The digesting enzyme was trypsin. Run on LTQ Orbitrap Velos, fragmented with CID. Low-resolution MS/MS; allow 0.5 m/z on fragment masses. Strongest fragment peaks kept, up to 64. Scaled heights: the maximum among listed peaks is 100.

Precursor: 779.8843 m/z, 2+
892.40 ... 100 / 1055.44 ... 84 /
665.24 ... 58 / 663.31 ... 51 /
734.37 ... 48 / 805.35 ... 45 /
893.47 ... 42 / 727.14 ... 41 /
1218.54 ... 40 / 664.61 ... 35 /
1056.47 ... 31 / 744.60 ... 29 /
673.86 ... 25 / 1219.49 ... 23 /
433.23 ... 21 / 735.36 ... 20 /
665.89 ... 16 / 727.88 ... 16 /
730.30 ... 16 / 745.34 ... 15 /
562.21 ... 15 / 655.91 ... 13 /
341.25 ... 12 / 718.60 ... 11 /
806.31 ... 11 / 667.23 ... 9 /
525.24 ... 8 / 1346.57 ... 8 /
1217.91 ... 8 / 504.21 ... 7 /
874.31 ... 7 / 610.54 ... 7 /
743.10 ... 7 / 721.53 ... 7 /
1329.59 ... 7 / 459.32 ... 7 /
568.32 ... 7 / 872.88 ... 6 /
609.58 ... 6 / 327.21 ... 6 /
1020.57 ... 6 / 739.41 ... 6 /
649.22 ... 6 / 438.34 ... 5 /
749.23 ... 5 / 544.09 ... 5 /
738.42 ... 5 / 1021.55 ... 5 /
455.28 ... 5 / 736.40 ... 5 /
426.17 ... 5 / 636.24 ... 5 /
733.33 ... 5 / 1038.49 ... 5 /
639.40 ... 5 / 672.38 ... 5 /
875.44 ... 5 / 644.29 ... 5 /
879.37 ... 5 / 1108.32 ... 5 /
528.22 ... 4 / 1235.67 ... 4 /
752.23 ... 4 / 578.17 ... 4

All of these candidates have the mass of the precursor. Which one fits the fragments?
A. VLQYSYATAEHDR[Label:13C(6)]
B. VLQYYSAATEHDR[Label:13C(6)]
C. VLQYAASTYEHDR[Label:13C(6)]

Result: B, VLQYYSAATEHDR[Label:13C(6)]. b and y ions matched to peaks: 13 for A, 16 for B and 12 for C.

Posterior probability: 0.99
Ions assigned: {"y8": 892.40, "y9": 1055.44, "y5": 663.31, "y6": 734.37, "y7": 805.35, "y8+i": 893.47, "y10": 1218.54, "y9+i": 1056.47, "y11^2": 673.86, "y10+i": 1219.49, "y3": 433.23, "y6+i": 735.36, "y12^2": 730.30, "y4": 562.21, "b3": 341.25, "y7+i": 806.31, "b5": 667.23, "y11": 1346.57, "b4": 504.21, "y8-18": 874.31, "y11-17": 1329.59, "y9-17": 1038.49, "a5": 639.40, "b8-17": 879.37, "y9^2": 528.22, "a11": 1235.67}